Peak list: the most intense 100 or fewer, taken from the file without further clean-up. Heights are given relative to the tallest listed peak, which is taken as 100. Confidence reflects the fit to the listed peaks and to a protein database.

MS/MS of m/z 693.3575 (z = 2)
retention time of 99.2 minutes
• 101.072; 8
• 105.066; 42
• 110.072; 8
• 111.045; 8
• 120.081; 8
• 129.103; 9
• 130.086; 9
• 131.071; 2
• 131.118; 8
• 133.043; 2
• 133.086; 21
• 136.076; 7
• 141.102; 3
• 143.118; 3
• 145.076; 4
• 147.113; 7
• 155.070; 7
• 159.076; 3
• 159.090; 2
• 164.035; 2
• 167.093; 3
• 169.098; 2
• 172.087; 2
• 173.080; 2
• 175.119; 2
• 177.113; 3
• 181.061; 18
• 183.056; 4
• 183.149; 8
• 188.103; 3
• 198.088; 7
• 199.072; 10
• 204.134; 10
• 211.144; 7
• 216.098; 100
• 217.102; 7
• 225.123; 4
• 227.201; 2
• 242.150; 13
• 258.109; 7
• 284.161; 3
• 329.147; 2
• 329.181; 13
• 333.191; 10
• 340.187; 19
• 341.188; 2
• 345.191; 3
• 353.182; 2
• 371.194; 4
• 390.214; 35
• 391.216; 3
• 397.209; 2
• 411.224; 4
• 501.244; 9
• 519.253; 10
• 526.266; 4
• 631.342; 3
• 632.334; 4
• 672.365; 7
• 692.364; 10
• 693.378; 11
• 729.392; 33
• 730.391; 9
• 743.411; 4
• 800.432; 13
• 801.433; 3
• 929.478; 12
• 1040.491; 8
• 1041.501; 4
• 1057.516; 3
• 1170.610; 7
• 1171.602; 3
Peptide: SQLQEAPLE(cam)WK
Confidence in the match: fair, 70%
Runners-up: none found
Precursor neutral mass: 1384.700 Da
Fragment matches: b2 at 216.10; y5 at 729.39; b3 at 329.18; y6 at 800.43; internal-QL at 242.15; y7 at 929.48; b2-NH3 at 199.07; y2 at 333.19; y3 at 519.25; y1-H2O at 129.10; y1-NH3 at 130.09; y5 M+1 at 730.39; y3-H2O at 501.24; Q immonium at 101.07; y8-NH3 at 1040.49; internal-PL-CO at 183.15; b2-H2O at 198.09; b2 M+1 at 217.10; y1 at 147.11; internal-QE at 258.11; internal-PL at 211.14; y9 at 1170.61; internal-EAPL at 411.22; y4 at 632.33; y8-NH3 M+1 at 1041.50; internal-LQE at 371.19; internal-AP-CO at 141.10; y8 at 1057.52; a2 at 188.10; y6 M+1 at 801.43; internal-PLE(cam) at 397.21; internal-LQE-H2O at 353.18; internal-QEA at 329.15; W immonium at 159.09; internal-AP at 169.10

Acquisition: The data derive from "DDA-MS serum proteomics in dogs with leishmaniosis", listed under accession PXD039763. Origin (species): Canis lupus familiaris. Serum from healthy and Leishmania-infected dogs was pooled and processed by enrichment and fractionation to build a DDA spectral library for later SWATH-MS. Recorded for this sample: material: serum; extract: SCX elution 100 mM NH4HCO3. The proteins had been digested by trypsin. The spectra were recorded on Q Exactive.